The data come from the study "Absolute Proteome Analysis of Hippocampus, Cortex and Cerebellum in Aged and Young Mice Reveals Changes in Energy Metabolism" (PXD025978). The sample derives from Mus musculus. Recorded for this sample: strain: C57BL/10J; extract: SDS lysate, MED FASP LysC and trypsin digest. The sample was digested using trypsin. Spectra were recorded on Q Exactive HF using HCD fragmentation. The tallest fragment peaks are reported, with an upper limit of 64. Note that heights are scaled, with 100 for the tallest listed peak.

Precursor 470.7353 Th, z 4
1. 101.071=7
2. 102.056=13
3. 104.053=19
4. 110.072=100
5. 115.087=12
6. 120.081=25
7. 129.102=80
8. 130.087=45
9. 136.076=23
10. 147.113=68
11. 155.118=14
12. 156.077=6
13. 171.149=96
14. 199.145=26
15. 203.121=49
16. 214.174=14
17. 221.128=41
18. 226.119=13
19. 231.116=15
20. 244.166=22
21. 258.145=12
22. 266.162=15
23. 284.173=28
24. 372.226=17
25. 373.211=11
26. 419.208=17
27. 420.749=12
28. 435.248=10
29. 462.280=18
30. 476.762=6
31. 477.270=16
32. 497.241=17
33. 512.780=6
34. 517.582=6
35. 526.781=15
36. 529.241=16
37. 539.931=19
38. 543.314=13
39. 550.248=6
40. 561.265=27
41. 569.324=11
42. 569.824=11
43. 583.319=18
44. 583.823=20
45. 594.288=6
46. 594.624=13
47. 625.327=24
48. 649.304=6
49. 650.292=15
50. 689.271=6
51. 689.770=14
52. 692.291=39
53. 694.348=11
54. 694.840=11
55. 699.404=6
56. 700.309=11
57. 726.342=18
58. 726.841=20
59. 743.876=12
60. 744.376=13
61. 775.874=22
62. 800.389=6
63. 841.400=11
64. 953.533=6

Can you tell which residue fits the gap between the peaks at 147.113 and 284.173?
The residue mass of histidine (H) is 137.059, which matches the gap of 137.060.

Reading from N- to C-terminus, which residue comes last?
That is lysine (K).

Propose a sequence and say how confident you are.
VVMVTRHPDM(ox)DEAVHK, probability 99%

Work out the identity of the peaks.
102.056  E immonium
104.053  M immonium
110.072  H immonium
129.102  y1-H2O
130.087  y1-NH3
147.113  y1
171.149  a2
199.145  b2
266.162  y2-H2O
284.173  y2
517.582  y13³⁺
529.241  y9²⁺
561.265  y14³⁺
583.319  y5
594.288  y15³⁺
649.304  b11²⁺
726.342  y12²⁺
726.841  y12²⁺+i
743.876  y13-CH4SO²⁺
744.376  y13-CH4SO²⁺+i
775.874  y13²⁺
841.400  y14²⁺

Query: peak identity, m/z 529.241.
Ion y9²⁺ is the peak at m/z 529.241: the last 9 residues (PDMDEAVHK), charge 2+.

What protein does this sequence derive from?
SH3 and multiple ankyrin repeat domains protein 1 (Shank1, D3YZU1), residues 753 to 768.

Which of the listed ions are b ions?
b2 and b11.

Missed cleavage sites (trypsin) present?
The peptide has 1, after R6.